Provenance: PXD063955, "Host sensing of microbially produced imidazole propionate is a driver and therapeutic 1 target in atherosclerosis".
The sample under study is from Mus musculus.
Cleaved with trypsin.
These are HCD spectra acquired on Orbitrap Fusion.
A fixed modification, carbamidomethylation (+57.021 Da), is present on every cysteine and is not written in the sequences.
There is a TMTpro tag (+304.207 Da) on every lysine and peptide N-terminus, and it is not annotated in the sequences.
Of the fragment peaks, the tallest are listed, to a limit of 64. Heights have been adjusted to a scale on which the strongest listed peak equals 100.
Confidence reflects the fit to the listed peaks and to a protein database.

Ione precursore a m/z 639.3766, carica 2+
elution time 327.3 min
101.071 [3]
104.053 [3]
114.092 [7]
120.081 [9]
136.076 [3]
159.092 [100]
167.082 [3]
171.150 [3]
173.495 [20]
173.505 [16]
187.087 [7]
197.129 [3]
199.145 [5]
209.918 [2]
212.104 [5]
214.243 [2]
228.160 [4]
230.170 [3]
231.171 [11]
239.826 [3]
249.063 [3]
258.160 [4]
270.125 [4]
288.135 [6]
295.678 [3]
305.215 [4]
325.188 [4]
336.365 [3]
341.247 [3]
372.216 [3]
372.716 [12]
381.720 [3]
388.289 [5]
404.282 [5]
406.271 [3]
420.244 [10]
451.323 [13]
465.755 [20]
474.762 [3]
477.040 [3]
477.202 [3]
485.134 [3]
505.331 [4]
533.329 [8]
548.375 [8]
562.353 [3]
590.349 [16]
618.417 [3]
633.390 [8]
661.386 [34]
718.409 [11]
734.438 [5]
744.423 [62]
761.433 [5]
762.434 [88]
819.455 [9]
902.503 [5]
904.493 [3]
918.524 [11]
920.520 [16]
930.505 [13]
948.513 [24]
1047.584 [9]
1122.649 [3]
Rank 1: DLGATWVVL
Estimated probability: 0.99
Formula: C54[13C]7H97N11[15N]2O16
Mass error: +2.7 ppm
Bonds covered: 7 of 8
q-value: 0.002
Protein's organism: Mus musculus
Assigned peaks: 159.09 -> imm W | 762.43 -> b5 | 744.42 -> b5-H2O | 661.39 -> b4 | 948.51 -> b6 | 920.52 -> a6 | 590.35 -> b3 | 930.51 -> b6-H2O | 231.17 -> y2 | 420.24 -> b1 | 1047.58 -> b7 | 633.39 -> a4 | 533.33 -> b2 | 114.09 -> y1-H2O | 288.14 -> int(TW) | 734.44 -> a5 | 199.15 -> int(VV) | 305.22 -> whole tag | 505.33 -> a2 | 270.13 -> int(TW-H2O) | 562.35 -> a3 | 171.15 -> int(VV-CO)